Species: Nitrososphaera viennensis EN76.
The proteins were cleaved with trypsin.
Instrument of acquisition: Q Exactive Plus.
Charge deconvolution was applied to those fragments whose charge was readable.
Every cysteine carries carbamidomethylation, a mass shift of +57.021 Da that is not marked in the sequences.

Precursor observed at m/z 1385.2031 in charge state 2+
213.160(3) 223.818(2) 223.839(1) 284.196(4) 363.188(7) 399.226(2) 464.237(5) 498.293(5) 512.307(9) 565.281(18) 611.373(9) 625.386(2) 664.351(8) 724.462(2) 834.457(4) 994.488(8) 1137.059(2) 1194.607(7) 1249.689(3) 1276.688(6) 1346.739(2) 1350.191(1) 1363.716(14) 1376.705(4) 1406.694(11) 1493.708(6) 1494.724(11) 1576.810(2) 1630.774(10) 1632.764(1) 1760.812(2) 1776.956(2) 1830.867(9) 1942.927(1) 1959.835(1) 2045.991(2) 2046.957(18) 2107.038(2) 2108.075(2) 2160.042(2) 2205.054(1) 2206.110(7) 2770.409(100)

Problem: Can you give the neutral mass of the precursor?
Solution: From (m/z − 1.00728) × 2 we get 2768.392 Da.

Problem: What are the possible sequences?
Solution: LVAVDLISQAEHSPDTVCGLVTTSEK
Estimated confidence: 99%

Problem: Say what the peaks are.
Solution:
213.160: b2
284.196: b3
363.188: y3
399.226: internal AVDL
464.237: y4
498.293: b5
565.281: y5
611.373: b6
664.351: y6
724.462: b7
834.457: y8
994.488: y9
1194.607: y11
1276.688: b12
1363.716: b13
1376.705: precursor-17^2
1406.694: y13
1493.708: y14
1494.724: y14+i
1630.774: y15
1830.867: y17

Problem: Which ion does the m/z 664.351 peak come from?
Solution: The signal at m/z 664.351 corresponds to y6, namely the last 6 residues (VTTSEK), charge 1+.

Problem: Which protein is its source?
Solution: Histidinol dehydrogenase (hisD, A0A060HU31), residues 253 to 278.